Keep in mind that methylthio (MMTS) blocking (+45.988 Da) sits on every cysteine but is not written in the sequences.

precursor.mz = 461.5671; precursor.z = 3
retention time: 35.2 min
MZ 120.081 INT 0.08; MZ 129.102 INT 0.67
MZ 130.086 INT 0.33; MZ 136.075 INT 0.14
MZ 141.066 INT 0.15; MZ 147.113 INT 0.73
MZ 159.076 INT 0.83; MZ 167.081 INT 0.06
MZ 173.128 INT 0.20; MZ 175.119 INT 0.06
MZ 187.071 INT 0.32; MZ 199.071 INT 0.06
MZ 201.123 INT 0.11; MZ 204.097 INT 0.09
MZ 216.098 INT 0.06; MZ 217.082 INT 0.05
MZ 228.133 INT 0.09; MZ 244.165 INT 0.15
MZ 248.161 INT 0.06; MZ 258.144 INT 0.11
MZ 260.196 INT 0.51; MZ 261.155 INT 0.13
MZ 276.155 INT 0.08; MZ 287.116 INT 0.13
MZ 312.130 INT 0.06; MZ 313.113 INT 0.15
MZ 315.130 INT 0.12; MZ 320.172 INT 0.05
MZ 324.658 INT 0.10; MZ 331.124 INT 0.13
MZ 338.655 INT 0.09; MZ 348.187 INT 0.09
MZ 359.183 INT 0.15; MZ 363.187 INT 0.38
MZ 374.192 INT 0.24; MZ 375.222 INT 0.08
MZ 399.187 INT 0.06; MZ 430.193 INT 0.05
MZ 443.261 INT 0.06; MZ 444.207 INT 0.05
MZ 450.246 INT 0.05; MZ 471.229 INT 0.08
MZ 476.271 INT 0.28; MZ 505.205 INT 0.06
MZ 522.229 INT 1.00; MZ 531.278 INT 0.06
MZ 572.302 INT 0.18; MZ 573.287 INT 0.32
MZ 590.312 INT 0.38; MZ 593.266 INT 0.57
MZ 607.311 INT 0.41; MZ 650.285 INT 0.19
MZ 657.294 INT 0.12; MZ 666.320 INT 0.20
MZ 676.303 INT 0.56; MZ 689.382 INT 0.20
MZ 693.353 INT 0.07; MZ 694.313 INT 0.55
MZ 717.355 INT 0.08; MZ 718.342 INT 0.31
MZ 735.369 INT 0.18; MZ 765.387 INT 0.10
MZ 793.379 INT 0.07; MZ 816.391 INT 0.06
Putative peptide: RYSDATVQSDIK (confidence 0.99)
Elemental formula: C58H95N17O22
Calculated mass: 1381.6838 Da
Precursor error: -3.1 ppm
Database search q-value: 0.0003
Protein: Uncharacterized protein (AXG93_3384s1240, A0A176WEL9)
Organism: Marchantia polymorpha
Order taken from the database: R1-Y2, S3-D4, Q8-S9
Marked peaks: y1 (147.11) | y2 (260.20) | y3 (375.22) | y5 (590.31) | y6 (689.38) | b2 (320.17) | b4 (522.23) | b5 (593.27) | b6 (694.31) | b7 (793.38) | y1-H2O (129.10) | y1-NH3 (130.09) | y5-H2O (572.30) | y5-NH3 (573.29) | b4-NH3 (505.21) | b6-H2O (676.30) | b6-H2O++ (338.66) | a6 (666.32) | a7 (765.39) | DA-CO internal (159.08) | TV-CO internal (173.13) | DA internal (187.07) | TV internal (201.12) | QS internal (216.10) | VQ internal (228.13) | QSD-H2O internal (313.11) | QSD internal (331.12) | VQSD internal (430.19) | QSDI internal (444.21) | Imm-Y (136.08)

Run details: Sample organism: Marchantia polymorpha. Cleaved with trypsin. Tandem mass spectra were obtained on Orbitrap Exploris 480 by means of HCD fragmentation.